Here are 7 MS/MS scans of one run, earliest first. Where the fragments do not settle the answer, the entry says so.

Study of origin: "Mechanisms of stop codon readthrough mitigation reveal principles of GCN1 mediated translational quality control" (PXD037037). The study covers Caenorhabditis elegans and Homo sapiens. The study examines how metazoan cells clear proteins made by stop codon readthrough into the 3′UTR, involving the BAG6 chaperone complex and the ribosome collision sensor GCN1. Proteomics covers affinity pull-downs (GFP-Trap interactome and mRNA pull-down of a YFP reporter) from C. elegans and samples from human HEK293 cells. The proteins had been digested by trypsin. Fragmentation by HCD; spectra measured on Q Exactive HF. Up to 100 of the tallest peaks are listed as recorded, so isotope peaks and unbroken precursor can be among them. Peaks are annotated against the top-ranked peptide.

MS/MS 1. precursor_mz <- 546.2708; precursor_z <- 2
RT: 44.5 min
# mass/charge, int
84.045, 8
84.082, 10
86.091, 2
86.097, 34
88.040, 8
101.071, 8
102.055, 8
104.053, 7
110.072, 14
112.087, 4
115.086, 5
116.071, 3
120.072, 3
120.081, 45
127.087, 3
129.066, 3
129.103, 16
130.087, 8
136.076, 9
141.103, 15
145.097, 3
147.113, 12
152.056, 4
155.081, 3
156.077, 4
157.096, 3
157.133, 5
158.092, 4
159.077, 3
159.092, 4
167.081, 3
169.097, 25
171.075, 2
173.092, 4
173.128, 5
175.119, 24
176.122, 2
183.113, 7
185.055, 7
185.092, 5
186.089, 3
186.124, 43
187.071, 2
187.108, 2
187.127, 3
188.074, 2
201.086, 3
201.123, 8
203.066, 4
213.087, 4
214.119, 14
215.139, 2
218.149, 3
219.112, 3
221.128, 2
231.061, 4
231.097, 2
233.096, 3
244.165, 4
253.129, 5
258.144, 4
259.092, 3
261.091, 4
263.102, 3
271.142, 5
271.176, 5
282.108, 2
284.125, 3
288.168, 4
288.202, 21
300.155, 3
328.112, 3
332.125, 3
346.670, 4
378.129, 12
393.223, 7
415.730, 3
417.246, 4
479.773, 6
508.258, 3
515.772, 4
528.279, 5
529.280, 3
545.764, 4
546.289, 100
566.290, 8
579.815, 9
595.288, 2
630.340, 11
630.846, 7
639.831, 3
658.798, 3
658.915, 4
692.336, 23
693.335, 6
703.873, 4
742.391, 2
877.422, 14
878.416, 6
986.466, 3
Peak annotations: immonium Q-NH3 (84.045); immonium D (88.040); immonium Q (101.071); immonium R-NH3 (112.087); immonium F (120.081); y1-NH3 (158.092); y1 (175.119); y1 isotope (176.122); a2 (186.124); a2 isotope (187.127); b2 (214.119); b3-H2O (253.129); b3 (271.142); y6++ (346.670); y3 (393.223); y4 (508.258); precursor++ (545.764); y5 (595.288); y6 (692.336); y6 isotope (693.335); y8 (877.422)
Possible peptides:
1. NVGQPSDFAR selected as M+1 (confident)
Formula: C46H71N15O16
Species: Caenorhabditis elegans

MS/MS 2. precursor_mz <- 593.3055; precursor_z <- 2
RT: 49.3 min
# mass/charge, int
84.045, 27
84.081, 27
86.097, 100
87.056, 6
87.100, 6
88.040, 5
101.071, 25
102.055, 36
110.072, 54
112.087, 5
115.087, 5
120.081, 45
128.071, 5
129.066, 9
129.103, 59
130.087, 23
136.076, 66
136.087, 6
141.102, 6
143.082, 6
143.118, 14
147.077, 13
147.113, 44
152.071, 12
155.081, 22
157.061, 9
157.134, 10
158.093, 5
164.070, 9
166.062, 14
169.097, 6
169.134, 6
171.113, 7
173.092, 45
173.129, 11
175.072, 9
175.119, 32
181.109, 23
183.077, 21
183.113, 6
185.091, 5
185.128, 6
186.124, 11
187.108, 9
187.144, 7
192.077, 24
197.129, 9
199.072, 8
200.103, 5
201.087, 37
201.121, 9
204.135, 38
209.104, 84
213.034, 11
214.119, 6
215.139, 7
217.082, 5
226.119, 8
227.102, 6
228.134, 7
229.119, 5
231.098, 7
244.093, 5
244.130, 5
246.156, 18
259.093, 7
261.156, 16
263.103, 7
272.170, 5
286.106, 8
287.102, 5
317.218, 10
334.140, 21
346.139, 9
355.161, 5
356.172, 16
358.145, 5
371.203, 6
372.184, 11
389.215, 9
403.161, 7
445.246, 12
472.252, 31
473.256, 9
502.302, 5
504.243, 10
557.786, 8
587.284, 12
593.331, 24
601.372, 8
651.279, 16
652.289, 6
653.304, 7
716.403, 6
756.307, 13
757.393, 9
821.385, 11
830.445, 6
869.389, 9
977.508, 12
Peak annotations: immonium K-NH3 (84.081); immonium L/I (86.097); immonium N (87.056); immonium L/I isotope (87.100); immonium H (110.072); immonium F (120.081); y1-H2O (129.103); y1-NH3 (130.087); y1 (147.113); a2 (181.109); y2-H2O (186.124); y2-NH3 (187.108); y2 (204.135); b2 (209.104); y3 (317.218); b3 (356.172); y10++ (557.786); y6 (601.372); y7 (716.403); b7 (756.307); y8 (830.445); b8 (869.389); y9 (977.508)
Possible peptides:
1. AHFNN(+0.98)GNLIGK (probable)
Formula: C52H80N16O16
Precursor mass error: +2.2 ppm
Species: Caenorhabditis elegans

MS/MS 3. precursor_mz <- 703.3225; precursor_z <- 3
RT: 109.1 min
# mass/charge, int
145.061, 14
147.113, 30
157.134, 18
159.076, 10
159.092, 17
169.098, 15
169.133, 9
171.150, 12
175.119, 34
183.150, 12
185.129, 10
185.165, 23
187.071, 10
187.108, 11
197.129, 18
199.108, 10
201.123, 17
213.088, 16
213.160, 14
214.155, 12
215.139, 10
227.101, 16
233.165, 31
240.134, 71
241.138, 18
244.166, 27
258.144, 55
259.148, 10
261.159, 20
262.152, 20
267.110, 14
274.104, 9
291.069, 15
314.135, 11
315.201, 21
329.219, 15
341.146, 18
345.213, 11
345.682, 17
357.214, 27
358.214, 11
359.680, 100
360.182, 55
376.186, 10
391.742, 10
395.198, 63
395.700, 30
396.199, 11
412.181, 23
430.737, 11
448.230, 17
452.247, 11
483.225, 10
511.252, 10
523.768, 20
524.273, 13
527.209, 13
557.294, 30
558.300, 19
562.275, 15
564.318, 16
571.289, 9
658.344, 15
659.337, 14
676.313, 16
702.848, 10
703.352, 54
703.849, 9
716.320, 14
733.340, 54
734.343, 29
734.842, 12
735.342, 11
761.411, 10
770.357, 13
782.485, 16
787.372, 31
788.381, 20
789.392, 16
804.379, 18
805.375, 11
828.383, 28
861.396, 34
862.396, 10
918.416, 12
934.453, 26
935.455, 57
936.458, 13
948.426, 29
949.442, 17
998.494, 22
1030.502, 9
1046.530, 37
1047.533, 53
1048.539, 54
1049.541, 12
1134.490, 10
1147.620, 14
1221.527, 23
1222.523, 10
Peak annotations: immonium W (159.092); y1 (175.119); a2 (233.165); int AVS-H2O (240.134); int AVS-H2O isotope (241.138); int AVS (258.144); int AVS isotope (259.148); b2 (261.159); y2 (262.152); int SGE (274.104); int PEN (341.146); b3 (376.186); int PENA (412.181); y3 (448.230); int PENAV (511.252); y4 (562.275); y5 (676.313); b6 (716.320); y6 (733.340); y6 isotope (734.343); y6 2nd isotope (735.342); b7 (787.372); b7 isotope (788.381); b7 2nd isotope (789.392); y7 (804.379); y7 isotope (805.375); y8 (861.396); y8 isotope (862.396); y9 (948.426); b10 (1030.502); y11 (1134.490); y12 (1221.527); y12 isotope (1222.523)
Possible peptides:
1. LFDPENAVSGESGAGNNWSR selected as M+1 (confident)
Formula: C89H131N27O33
Species: Caenorhabditis elegans

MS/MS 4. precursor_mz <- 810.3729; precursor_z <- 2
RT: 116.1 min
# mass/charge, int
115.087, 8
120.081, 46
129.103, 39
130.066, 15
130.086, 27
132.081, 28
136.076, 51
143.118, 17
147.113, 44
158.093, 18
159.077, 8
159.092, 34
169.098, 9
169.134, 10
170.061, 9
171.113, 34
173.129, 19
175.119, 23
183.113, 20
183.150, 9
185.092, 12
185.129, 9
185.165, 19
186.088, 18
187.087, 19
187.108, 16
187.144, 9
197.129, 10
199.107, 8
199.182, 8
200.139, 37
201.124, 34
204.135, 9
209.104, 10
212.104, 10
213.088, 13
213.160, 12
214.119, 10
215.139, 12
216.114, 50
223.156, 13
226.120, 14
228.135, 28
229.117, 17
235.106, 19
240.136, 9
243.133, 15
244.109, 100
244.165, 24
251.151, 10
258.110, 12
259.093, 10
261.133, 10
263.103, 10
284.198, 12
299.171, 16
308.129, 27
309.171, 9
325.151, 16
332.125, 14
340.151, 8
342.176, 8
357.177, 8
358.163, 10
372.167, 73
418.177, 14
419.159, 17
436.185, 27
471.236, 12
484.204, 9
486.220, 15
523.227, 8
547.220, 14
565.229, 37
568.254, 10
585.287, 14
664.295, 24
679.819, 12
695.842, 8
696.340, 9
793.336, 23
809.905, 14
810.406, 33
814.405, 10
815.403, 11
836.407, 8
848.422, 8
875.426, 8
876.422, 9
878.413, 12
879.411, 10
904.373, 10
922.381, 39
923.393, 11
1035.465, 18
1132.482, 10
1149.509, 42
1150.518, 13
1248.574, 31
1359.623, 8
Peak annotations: y1-H2O (129.103); y1-NH3 (130.086); y1 (147.113); immonium W (159.092); a2 (216.114); b2 (244.109); int EEV-H2O (340.151); int QVN (342.176); int NIE (357.177); int EEV (358.163); b3 (372.167); y3-H2O (418.177); y3-NH3 (419.159); y3 (436.185); b4 (471.236); int NIEE (486.220); y4-H2O (547.220); y4 (565.229); b5-NH3 (568.254); y5 (664.295); y11-H2O++ (679.819); y6 (793.336); y7-H2O (904.373); y7 (922.381); y8 (1035.465); y9-NH3 (1132.482); y9 (1149.509); y9 isotope (1150.518); y10 (1248.574); y11-NH3 (1359.623)
Possible peptides:
1. GWQVNIEEVEQ(+0.98)C(+57.02)K (confident)
Formula: C69H106N18O25S
Precursor mass error: +0.9 ppm
Species: Caenorhabditis elegans

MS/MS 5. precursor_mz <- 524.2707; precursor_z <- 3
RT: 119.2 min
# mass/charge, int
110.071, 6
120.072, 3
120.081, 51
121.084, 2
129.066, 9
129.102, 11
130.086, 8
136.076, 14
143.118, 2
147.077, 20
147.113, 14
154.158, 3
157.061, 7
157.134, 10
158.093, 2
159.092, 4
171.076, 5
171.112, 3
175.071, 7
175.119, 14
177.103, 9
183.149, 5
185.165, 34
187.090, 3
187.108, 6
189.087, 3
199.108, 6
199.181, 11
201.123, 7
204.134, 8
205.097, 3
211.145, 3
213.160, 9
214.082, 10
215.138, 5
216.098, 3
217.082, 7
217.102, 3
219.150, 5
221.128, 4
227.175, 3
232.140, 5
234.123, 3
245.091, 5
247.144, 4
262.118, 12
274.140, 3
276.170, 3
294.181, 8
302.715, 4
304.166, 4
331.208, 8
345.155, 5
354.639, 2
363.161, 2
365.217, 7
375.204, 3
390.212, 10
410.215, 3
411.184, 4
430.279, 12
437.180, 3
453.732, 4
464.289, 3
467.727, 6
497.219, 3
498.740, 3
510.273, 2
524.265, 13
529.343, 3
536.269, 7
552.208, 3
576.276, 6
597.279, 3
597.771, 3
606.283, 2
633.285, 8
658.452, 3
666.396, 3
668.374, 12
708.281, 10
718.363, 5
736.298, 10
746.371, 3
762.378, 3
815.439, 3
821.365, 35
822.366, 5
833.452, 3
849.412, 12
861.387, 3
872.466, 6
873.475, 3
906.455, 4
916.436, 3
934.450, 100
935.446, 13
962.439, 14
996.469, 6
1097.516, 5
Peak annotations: immonium F (120.081); immonium F isotope (121.084); y1-H2O (129.102); y1-NH3 (130.086); y1 (147.113); immonium W (159.092); a2 (185.165); y2-NH3 (187.108); y2 (204.134); b2 (213.160); y3 (390.212); y8++ (498.740); precursor+++ (524.265); y5 (576.276); y10-H2O++ (597.279); y10-NH3++ (597.771); y10++ (606.283); y6 (762.378); y7 (849.412); y8 (996.469); y9 (1097.516)
Possible peptides:
1. LVFNTFSK(+58.01)GEWGK (likely)

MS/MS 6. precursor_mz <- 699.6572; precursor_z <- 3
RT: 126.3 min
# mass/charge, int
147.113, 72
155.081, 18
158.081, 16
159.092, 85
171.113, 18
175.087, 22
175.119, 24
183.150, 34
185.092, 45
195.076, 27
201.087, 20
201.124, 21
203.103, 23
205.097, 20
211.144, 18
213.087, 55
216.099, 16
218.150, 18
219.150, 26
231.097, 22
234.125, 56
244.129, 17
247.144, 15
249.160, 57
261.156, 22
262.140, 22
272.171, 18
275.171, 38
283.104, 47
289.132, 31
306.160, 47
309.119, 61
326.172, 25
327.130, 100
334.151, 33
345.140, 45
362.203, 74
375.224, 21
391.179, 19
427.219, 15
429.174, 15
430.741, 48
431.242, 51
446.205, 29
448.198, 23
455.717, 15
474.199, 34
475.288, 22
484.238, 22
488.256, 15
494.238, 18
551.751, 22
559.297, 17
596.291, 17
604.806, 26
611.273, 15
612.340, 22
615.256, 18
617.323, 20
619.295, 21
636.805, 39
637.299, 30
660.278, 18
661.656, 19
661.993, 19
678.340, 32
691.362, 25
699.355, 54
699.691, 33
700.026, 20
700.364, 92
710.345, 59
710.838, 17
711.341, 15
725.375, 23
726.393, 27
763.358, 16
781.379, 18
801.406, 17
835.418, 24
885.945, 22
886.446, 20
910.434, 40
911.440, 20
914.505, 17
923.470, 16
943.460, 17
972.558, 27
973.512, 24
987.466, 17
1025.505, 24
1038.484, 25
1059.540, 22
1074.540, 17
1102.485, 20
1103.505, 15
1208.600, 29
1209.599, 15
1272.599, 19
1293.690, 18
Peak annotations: y1 (147.113); immonium W (159.092); y2-NH3 (201.124); a2 (203.103); b2-H2O (213.087); int SGA (216.099); y2 (218.150); b2 (231.097); y3 (275.171); b3-H2O (327.130); b3 (345.140); y4 (362.203); int WFG (391.179); int NFW (448.198); b4-H2O (474.199); y5 (475.288); y9++ (494.238); y10++ (551.751); y12-CH4SO++ (604.806); y6 (612.340); y12++ (636.805); b5-H2O (660.278); y13-CH4SO++ (678.340); y13++ (710.345); y7 (726.393); y9-CH4SO (923.470); y9 (987.466); y10 (1102.485); y12-CH4SO (1208.600); y12-CH4SO isotope (1209.599); y12 (1272.599)
Possible peptides:
1. ETNFWFGLDNM(+15.99)NHLSGAK (confident)
Formula: C93H133N25O29S
Precursor mass error: +3.6 ppm
Species: Caenorhabditis elegans

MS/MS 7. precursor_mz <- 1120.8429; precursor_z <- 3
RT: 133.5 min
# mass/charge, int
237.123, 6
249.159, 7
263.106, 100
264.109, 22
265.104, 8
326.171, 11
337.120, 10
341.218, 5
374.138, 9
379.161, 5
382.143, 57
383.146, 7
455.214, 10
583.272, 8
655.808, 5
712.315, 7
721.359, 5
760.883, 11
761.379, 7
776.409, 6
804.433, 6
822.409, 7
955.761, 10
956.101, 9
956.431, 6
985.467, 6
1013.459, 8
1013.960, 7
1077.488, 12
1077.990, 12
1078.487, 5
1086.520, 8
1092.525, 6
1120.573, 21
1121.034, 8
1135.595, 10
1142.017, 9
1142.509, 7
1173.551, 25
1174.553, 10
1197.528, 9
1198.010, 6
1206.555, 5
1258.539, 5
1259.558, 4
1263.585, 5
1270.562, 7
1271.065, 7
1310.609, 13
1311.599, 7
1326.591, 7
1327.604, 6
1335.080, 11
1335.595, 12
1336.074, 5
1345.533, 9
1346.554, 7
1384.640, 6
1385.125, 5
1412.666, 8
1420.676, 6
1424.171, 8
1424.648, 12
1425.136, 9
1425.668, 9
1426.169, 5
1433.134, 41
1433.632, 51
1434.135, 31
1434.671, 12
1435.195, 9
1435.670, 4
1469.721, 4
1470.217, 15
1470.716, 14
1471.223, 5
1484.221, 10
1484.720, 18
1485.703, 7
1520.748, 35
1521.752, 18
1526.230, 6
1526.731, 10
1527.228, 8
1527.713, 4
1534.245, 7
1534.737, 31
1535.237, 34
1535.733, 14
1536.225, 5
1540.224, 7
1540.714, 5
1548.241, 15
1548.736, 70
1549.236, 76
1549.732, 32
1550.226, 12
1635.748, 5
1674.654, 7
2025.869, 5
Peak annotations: int PVE (326.171); b3 (382.143); b3 isotope (383.146); int PVEE (455.214); int PVEEQ (583.272); y11++ (655.808); int PVEEQE (712.315); y6 (721.359); y13++ (760.883); y13++ isotope (761.379); y7 (822.409); y8 (985.467); y18++ (1013.459); y18++ isotope (1013.960); b9 (1077.488); b9 isotope (1078.487); y9 (1086.520); y21++ (1142.017); y10 (1173.551); y10 isotope (1174.553); y22-NH3++ (1197.528); y23++ (1270.562); y23++ isotope (1271.065); y11 (1310.609); y24++ (1335.080); y26++ (1433.134); y26++ isotope (1433.632); y26++ 2nd isotope (1434.135); y13 (1520.748); y13 isotope (1521.752)
Possible peptides:
1. SMYLPVEEQEGASSSEDPLHSTYTSTATWR selected as M+1 (confident)
Formula: C144H215N37O54S
Species: Caenorhabditis elegans